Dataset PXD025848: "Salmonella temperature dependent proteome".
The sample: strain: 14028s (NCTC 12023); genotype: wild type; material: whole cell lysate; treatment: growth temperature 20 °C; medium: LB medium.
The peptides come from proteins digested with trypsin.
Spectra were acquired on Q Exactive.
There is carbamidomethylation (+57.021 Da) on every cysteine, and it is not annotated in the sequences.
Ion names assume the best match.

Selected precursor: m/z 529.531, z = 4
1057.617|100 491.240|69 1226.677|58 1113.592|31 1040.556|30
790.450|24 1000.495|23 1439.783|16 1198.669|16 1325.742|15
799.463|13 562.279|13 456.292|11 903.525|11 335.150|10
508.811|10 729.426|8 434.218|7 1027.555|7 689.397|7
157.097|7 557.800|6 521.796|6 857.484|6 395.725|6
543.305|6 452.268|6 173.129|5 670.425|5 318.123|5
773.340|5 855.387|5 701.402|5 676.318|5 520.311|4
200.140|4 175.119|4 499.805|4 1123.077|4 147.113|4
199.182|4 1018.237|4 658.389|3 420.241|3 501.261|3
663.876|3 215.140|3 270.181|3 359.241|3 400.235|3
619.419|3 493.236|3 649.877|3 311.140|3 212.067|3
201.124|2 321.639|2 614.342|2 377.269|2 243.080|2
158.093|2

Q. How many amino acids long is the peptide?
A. Residues: 19.

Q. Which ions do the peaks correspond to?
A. y4 (491.240), b11 (1226.677), b10 (1113.592), b13 (1439.783), b12 (1325.742), y5 (562.279), y2 (335.150), y3 (434.218), int(GV) (157.097), y2-NH3 (318.123), y7-NH3 (773.340), y6 (676.318), b2 (200.140), y1 (175.119), y1-NH3 (158.093)

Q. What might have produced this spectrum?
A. AKETEGRIDILVNNAGVCR
Reliability: 99%
Could also be: none close